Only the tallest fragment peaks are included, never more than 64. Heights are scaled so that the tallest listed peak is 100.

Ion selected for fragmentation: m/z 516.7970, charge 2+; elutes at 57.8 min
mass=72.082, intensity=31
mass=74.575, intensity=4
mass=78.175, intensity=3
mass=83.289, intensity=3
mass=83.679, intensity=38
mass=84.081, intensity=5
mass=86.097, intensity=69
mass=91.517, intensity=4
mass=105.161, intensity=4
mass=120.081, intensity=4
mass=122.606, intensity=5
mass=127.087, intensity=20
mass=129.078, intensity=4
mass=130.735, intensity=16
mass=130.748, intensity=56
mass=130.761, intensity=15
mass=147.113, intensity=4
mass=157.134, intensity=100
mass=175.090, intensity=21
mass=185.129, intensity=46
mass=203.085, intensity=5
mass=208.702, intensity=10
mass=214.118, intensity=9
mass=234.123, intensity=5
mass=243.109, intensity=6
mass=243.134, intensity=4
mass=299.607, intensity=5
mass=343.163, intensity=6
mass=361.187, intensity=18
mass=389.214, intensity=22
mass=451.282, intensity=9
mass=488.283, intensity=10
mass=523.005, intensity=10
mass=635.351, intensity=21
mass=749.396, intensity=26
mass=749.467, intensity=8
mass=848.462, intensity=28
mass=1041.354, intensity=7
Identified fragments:
Imm-V: 72.082
Imm-K-17: 84.081
Imm-L/I: 86.097
Imm-F: 120.081
y1: 147.113
a2: 157.134
b2: 185.129
internal-VN: 214.118
internal-NQ: 243.109
internal-VNF: 361.187
y3: 389.214
y4: 488.283
y5: 635.351
y6: 749.396
y7: 848.462
Interpretation: AIVNFVNQK
ID confidence: 0.99
Calculated monoisotopic mass: 1031.5764 Da
Precursor mass error: +3.0 ppm
Intensity explained: 60%
Bonds covered: 6 of 8
Species: Homo sapiens
Measured neutral mass: 1031.579 Da
Residues whose order the peaks leave open: A1-I2, N7-Q8

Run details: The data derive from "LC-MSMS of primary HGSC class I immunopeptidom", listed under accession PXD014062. The analysed material came from Homo sapiens. Protease treatment was omitted before the peptides were measured. The instrument used was Q Exactive HF.